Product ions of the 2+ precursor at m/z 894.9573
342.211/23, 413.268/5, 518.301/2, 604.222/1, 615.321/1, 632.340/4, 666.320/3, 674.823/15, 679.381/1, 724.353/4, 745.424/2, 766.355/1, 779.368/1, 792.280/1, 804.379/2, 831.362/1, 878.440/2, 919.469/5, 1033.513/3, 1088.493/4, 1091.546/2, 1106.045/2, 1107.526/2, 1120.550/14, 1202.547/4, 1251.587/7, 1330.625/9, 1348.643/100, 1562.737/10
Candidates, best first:
1) LIDVPMSNC(pam)INSGINK (confidence 90%)
PTMs: propionamide on C9; Formula: C75H129N21O25S2; Calculated monoisotopic mass: 1787.8910 Da; Precursor error: +5.1 ppm; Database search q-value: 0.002; Stretches of unproven order: S12-K16
Interpreted peaks: 518.30 [y5], 632.34 [y6 +N], 745.42 [y7 +I], 919.47 [y8 +C(pam)], 1033.51 [y9 +N], 1120.55 [y10 +S], 1251.59 [y11 +M], 1348.64 [y12 +P], 674.82 [y12++], 724.35 [y13++ +V], 1562.74 [y14 +D], 1330.63 [y12-H2O], 604.22 [int. PMSNC(pam)]

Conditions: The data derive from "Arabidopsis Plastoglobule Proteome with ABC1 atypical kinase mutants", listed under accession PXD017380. Sample organism: Arabidopsis thaliana. The sample: strain: Col-0; time: 2.5 weeks growth; medium: soil, 16 hour photoperiod. Digested with trypsin. Instrument used: Q Exactive.